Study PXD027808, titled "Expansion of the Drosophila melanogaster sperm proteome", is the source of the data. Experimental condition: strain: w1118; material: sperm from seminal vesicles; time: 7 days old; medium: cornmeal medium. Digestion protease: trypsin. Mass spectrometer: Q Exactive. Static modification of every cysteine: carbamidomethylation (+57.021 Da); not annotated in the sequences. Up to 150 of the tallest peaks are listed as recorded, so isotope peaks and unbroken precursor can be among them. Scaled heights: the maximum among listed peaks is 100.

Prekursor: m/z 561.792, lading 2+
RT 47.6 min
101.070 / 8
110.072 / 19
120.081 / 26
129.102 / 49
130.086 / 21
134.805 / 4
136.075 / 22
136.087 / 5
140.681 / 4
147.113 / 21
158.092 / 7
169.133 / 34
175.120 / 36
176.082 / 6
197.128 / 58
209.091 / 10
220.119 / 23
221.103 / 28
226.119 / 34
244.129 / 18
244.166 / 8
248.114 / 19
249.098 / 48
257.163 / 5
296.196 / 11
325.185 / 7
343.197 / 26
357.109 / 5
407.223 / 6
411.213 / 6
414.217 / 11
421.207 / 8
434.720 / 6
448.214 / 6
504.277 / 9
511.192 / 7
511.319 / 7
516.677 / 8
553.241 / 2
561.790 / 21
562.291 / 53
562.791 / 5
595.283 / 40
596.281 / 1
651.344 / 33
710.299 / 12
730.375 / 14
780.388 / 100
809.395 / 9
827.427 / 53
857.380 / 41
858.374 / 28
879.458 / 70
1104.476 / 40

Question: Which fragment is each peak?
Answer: y1 at 175.120 | y5 at 651.344 | y6 at 780.388 | y7 at 879.458 | y8++ at 504.277 | b2 at 244.129 | b3 at 343.197 | y1-NH3 at 158.092 | b2-H2O at 226.119 | b3-H2O at 325.185 | precursor++ at 561.790 | imm. F at 120.081

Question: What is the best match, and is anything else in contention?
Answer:
  DKVETVFER | 98%

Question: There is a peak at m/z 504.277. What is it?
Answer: That's y8++ at m/z 504.277, in other words the last 8 residues (KVETVFER), charge 2+.

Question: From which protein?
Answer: Dynein heavy chain at 62B (Dhc62B, Q7KVA7), residues 2177 to 2185.

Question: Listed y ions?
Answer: y1, y5, y6, y7 and y8.

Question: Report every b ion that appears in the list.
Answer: b2 and b3.